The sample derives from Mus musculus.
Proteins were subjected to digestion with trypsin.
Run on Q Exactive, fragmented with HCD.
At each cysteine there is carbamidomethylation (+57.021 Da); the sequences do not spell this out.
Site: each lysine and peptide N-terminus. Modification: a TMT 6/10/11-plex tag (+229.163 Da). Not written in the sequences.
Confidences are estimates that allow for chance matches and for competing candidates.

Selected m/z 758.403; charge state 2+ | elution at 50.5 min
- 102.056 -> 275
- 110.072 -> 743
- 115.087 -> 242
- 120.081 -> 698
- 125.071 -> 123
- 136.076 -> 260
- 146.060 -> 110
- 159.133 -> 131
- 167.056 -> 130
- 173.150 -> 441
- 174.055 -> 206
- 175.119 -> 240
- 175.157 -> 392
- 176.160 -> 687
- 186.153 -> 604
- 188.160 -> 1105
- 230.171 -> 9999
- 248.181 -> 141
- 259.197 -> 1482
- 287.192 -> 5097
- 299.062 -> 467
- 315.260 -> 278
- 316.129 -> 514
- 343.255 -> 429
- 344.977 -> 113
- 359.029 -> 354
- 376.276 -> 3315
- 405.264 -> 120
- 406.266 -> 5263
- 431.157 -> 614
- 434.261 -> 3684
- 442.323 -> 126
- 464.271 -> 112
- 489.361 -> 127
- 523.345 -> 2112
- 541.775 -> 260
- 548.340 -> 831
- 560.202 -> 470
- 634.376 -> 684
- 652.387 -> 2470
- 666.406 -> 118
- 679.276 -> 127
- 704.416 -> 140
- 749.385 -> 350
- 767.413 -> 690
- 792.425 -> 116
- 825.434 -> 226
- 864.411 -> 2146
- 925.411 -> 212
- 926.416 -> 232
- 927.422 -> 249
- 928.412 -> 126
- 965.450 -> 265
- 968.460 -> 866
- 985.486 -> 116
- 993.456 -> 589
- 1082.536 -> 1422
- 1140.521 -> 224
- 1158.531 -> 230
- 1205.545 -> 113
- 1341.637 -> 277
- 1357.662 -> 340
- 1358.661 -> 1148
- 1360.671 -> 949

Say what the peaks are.
- 102.06: immonium E
- 120.08: immonium F
- 230.17: intact tag
- 259.20: a1
- 287.19: b1
- 316.13: int. PW[+31.9898]
- 376.28: y1
- 406.27: a2
- 431.16: int. PW[+31.9898]D
- 434.26: b2
- 523.35: y2
- 541.78: y6²⁺
- 560.20: int. PW[+31.9898]DE
- 634.38: y3-H2O
- 652.39: y3
- 749.39: b4
- 767.41: y4
- 864.41: b5
- 968.46: y5-NH3
- 985.49: y5
- 993.46: b6
- 1082.54: y6
- 1140.52: b7

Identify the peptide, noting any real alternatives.
GFPW[+31.9898]DEFK (confidence 90%)

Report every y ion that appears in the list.
y1, y2, y3, y4, y5 and y6.

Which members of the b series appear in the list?
b1, b2, b4, b5, b6 and b7.

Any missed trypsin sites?
No missed sites.

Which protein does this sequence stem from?
FAS-associated factor 1 (Faf1, P54731), residues 606 to 613.